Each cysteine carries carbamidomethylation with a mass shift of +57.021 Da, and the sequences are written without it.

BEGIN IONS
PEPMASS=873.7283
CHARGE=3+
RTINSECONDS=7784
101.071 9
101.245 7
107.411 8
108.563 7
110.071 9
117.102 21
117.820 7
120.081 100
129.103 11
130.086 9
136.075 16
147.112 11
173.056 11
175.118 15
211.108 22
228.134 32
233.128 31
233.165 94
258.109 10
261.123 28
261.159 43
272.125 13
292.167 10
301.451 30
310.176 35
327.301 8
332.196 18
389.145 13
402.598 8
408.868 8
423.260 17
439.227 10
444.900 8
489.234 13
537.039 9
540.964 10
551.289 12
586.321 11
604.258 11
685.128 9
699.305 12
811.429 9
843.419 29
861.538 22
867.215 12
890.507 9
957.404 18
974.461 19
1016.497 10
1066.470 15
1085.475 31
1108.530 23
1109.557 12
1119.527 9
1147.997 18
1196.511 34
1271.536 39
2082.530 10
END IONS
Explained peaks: 175.118 = y1, 439.227 = y3, 699.305 = y5, 957.404 = y7, 1085.475 = y8, 1271.536 = y9, 1066.470 = y16++, 1147.997 = y17++, 1196.511 = y18++, 228.134 = b2, 211.108 = b2-NH3, 489.234 = int(PYLD), 604.258 = int(PYLDD), 101.071 = immonium Q, 120.081 = immonium F, 136.075 = immonium Y
Peptide: VQPYLDDFQNKWQEEMETYR (90%)
Modified residues: none | Elemental formula: C117H167N29O38S | Error: -4.5 ppm | Share of listed intensity explained: 36% | Backbone bonds with an ion: 9 of 19 | Measured neutral mass: 2618.163 Da

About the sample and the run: The sample derives from Sus scrofa domesticus. Protein cleavage by trypsin. The mass spectrometer used was Q Exactive HF, with HCD as the fragmentation method.